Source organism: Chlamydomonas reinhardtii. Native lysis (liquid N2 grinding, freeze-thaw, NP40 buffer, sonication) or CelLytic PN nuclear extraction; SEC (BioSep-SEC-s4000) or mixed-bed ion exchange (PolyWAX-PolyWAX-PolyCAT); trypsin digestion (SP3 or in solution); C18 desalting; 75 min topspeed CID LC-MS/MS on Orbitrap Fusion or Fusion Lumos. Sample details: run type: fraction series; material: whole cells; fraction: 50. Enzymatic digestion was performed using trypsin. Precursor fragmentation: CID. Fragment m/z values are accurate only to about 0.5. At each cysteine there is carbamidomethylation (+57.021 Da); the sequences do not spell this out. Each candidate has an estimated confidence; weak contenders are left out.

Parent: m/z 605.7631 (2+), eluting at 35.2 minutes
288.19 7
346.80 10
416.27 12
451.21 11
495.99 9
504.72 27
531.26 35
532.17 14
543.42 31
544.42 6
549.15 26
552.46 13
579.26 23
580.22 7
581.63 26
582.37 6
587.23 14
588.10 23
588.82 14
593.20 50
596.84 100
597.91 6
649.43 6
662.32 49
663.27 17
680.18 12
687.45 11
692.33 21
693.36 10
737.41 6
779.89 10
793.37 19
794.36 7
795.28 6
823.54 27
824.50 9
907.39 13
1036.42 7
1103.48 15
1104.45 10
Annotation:
m/z 288.19: y2 +LR
m/z 416.27: y3 +Q
m/z 531.26: y4 +D
m/z 662.32: y5 +M
m/z 793.37: y6 +M
m/z 907.39: y7 +N
m/z 504.72: y8²⁺ +T
m/z 549.15: b5
m/z 680.18: b6 +M
m/z 795.28: b7 +D
m/z 1036.42: b9 +QL
m/z 596.84: p-H2O²⁺
m/z 663.27: y5 isotope
m/z 794.36: y6 isotope
Top hit: SDTNMMDQLR (almost certain, 99%)
Mods: none
Elemental formula: C46H79N15O19S2
Calculated mass: 1209.5118 Da
Mass error: -0.1 ppm
From protein: Uncharacterized protein (CHLRE_10g447300v5, A8HZC5)
Protein positions: 125-134
Organism: Chlamydomonas reinhardtii
Residues whose order the peaks leave open: S1-D2